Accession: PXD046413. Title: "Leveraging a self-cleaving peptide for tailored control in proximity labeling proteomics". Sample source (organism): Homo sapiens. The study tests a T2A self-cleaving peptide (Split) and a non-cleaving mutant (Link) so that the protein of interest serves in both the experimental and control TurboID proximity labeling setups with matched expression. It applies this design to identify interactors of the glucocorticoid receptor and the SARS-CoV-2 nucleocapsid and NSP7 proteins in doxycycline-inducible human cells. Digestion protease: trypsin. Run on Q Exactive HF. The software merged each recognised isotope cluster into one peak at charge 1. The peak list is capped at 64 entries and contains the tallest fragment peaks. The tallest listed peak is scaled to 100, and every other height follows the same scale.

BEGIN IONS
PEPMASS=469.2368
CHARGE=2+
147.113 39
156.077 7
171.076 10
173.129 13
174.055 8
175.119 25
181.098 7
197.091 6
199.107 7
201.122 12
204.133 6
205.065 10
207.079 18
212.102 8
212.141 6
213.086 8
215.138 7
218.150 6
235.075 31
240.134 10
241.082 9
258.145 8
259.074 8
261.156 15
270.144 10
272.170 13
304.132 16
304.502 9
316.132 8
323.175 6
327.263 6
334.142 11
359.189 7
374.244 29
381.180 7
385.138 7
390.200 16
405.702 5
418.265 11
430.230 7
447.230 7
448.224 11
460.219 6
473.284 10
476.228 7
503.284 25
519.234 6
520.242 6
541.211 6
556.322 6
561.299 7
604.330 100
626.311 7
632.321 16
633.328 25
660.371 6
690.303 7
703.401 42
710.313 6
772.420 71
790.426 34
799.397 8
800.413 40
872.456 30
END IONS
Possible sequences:
* M(+15.99)SVTEGGIK: 0.99
PTMs: oxidation on M1; Monoisotopic mass: 936.4586 Da; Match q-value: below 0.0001; Source protein: DNA-directed RNA polymerase II subunit RPB1 (POLR2A, P24928); Residues: 34-42; Organism: Homo sapiens; Measured neutral mass: 936.459 Da
Peaks accounted for: 147.113 (y1), 374.244 (y4), 503.284 (y5), 604.330 (y6), 703.401 (y7), 790.426 (y8), 235.075 (b2), 334.142 (b3), 772.420 (y8-H2O), 171.076 (b2-CH4SO), 270.144 (b3-CH4SO), 316.132 (b3-H2O), 207.079 (a2), 173.129 (int VT-CO), 201.122 (int VT)